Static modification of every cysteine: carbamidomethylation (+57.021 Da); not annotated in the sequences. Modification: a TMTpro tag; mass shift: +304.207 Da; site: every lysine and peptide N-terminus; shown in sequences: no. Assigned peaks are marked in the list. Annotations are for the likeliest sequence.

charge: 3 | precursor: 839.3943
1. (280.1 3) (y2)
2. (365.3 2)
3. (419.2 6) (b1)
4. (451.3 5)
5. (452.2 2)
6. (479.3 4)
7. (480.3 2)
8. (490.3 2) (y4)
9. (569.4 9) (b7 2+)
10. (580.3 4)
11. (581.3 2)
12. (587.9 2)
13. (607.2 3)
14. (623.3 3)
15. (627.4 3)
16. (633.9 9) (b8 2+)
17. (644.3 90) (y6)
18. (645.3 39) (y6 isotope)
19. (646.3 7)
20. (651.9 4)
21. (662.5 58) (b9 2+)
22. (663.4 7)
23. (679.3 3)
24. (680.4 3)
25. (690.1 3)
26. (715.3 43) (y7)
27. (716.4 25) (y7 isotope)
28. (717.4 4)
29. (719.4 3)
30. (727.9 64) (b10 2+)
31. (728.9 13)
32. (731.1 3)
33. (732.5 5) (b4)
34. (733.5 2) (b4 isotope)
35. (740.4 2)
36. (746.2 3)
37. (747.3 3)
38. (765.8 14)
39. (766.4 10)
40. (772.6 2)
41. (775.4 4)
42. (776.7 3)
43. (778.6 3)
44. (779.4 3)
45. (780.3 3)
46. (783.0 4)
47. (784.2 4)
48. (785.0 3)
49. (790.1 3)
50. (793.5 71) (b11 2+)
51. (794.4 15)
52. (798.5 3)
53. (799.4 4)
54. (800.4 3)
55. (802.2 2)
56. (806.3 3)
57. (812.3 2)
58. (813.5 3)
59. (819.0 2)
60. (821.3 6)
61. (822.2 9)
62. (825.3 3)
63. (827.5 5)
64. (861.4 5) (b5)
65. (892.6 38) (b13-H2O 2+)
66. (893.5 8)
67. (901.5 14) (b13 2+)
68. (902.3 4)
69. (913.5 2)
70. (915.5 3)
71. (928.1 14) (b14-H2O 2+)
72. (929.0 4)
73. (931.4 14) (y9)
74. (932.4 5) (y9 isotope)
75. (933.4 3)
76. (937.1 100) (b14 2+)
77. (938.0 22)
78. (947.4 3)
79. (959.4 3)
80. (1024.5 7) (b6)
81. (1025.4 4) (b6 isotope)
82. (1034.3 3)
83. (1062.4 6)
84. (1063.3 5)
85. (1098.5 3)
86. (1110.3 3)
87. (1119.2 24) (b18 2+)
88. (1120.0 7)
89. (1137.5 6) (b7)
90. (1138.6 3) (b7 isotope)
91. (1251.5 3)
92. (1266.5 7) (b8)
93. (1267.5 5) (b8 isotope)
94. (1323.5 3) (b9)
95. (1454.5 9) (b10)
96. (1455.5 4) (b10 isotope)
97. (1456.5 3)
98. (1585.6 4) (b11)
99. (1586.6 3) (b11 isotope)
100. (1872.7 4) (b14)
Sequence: NPTDEYLEGMMSEAPGPINF, 99%
Mods: only the fixed ones
Calculated monoisotopic mass: 2515.1572 Da
Matched intensity: 71%
Cleavages seen: 13 of 19
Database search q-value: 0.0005
Species: Homo sapiens
Neutral mass: 2515.161 Da
Specificity: one end was not made by the enzyme
Stretches of unproven order: P2-D4, S12-E13, P15-G16, P17-I18, N19-F20

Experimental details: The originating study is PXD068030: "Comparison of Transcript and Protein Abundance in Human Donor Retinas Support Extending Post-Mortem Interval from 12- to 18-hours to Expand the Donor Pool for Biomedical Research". Sample source (organism): Homo sapiens. Sample conditions: material: retina (macular punch inferior to fovea); mixed in multiplex: post-mortem interval 12 h and 18 h, 7 donors; fraction: high pH fraction 21% acetonitrile. Digested with trypsin. Instrument used: Orbitrap Eclipse. Fragmentation used: CID. Fragment tolerance: 0.5 m/z.